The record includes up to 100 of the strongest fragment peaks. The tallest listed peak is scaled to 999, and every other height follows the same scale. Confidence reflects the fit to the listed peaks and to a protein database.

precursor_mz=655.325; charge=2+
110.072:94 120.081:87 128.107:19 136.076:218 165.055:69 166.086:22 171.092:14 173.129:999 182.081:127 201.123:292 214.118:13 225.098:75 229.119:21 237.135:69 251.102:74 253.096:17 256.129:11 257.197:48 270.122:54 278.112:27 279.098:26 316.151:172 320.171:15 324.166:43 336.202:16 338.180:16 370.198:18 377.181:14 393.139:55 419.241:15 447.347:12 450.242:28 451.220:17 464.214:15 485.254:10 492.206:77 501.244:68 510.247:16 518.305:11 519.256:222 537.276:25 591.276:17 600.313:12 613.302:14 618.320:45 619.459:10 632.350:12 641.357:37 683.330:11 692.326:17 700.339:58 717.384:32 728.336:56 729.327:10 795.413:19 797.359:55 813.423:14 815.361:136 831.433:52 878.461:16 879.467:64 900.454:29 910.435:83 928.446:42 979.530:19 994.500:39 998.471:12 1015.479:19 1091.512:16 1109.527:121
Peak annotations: y1+ +Y = 182.081, y4+ +HSL = 519.256, y5+ +V = 618.320, y6+ +V = 717.384, y7+ +N = 831.433, y8+ +Y = 994.500, y9+ +D = 1109.527, b2+ +SL = 201.123, b3+ +D = 316.151, b6+ +YNV = 692.326, b8+ +VH = 928.446, b9+ +S = 1015.479, y4-H2O+ = 501.244, y5-H2O+ = 600.313, y7-H2O+ = 813.423, y9-H2O+ = 1091.512, b8-H2O+ = 910.435, a2+ = 173.129, a8+ = 900.454, int. NV = 214.118, int. HS = 225.098, int. LD = 229.119, int. VH = 237.135, int. DY-CO = 251.102, int. YN = 278.112, int. DY = 279.098, int. HSL-H2O = 320.171, int. VHS = 324.166, int. VVH = 336.202, int. HSL = 338.180, int. YNV = 377.181, int. DYN = 393.139, int. NVVH = 450.242, int. DYNV = 492.206, imm(H) = 110.072, imm(Y) = 136.076
ID: SLDYNVVHSLY
How sure: secure, 99%
Next best: none
Mods: none
Chemical formula: C60H88N14O19
Theoretical neutral mass: 1308.6350 Da

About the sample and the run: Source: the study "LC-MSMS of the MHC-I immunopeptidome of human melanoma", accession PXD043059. Sample organism: Homo sapiens. Sample conditions: extract: MHC class I immunoprecipitated peptides. The peptides were measured without protease digestion. Analysis was carried out on orbitrap.